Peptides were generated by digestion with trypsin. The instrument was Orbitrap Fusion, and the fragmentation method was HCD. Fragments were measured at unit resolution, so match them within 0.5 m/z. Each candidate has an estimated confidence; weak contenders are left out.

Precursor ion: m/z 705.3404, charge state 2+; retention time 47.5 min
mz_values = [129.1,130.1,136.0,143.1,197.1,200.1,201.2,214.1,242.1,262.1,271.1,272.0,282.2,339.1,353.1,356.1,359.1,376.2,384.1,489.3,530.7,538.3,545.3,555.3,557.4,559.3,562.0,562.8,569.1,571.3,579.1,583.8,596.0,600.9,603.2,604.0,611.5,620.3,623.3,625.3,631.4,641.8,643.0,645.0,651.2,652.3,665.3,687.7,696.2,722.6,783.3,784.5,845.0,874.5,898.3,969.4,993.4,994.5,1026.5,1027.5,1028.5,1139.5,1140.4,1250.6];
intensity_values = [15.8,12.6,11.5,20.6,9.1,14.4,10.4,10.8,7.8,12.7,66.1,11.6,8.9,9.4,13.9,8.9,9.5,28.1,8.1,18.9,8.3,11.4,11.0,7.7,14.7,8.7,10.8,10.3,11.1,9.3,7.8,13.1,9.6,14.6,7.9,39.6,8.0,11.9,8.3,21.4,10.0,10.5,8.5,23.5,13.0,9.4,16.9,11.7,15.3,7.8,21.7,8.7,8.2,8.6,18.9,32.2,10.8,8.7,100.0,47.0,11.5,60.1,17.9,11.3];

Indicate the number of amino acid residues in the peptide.
Length: 13 residues.

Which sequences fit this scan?
AAQIGADYMINDK
Confidence: secure, 99%
Could also be: none in contention

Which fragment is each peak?
y9 = 1026.5, b3 = 271.1, y10 = 1139.5, y9 isotope = 1027.5, y8 = 969.4, y3 = 376.2, y6 = 783.3, b2 = 143.1, y4 = 489.3, y7 = 898.3, y10 isotope = 1140.4, y1-H2O = 129.1, parent-H2O 2+ = 696.2, y2 = 262.1, y5 = 620.3, immonium Y = 136.0, y11-NH3 = 1250.6, y3-NH3 = 359.1, a4 = 356.1, b4 = 384.1, y5-NH3 = 603.2